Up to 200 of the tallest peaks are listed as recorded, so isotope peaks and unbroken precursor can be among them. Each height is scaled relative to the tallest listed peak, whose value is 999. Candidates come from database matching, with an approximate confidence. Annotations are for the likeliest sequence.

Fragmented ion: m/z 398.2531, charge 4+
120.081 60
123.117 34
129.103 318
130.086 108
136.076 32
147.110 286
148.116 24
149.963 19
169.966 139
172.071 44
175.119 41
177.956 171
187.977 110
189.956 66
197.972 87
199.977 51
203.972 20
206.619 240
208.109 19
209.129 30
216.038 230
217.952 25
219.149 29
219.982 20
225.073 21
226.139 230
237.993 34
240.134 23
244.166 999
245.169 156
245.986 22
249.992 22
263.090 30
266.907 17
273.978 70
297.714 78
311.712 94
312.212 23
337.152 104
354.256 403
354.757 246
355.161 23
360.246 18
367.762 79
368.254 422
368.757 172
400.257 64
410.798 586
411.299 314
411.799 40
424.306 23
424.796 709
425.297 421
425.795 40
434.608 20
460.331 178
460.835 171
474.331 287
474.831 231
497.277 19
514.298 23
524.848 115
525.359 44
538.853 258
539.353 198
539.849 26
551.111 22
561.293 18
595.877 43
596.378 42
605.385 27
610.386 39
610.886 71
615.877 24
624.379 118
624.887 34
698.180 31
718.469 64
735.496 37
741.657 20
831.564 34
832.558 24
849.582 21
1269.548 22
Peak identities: y2 at 244.166, b7++ at 424.796, b6++ at 368.254, b7++ 13C at 425.297, y1-H2O at 129.103, b8++ at 474.331, y1 at 147.110, b9++ at 538.853, b8++ 13C at 474.831, b9++ 13C at 539.353, b6++ 13C at 368.757, y2 13C at 245.169, b11++ at 624.379, y1-NH3 at 130.086, b5++ at 311.712, y4 at 400.257, b6-NH3 at 718.469, b2-NH3++ at 120.081, NG internal at 172.071, b10++ at 595.877, b10++ 13C at 596.378, b7++ 13C2 at 425.795, b6 at 735.496, b7-NH3 at 831.564, b5-NH3 at 605.385, y1 13C at 148.116, b11-NH3++ at 615.877, b5++ 13C at 312.212, y5 at 514.298, y5-NH3 at 497.277
Leading candidate: VRRPLIIVENGVPK
Certainty: firm
Formula: C72H128N22O18 | Matched intensity: 54% | Backbone bonds with an ion: 9 of 13 | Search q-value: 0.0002 | Protein: DNA-directed RNA polymerase subunit beta (PF1564, Q8U0M3) | Order not fixed by the main ion series: V1-L5

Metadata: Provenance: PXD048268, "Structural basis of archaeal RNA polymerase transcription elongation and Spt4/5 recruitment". The sample derives from Pyrococcus furiosus. Sample conditions: material: His-tag affinity eluate from cell lysate; genotype: His-tagged rpoD (RNA polymerase subunit D); treatment: pulldown bait: His-tagged RNA polymerase; time: 12 hours growth; medium: half-strength SME with yeast extract, peptone, pyruvate; setting: 95 °C, anaerobic. Enzyme: trypsin. Acquired on Q Exactive HF.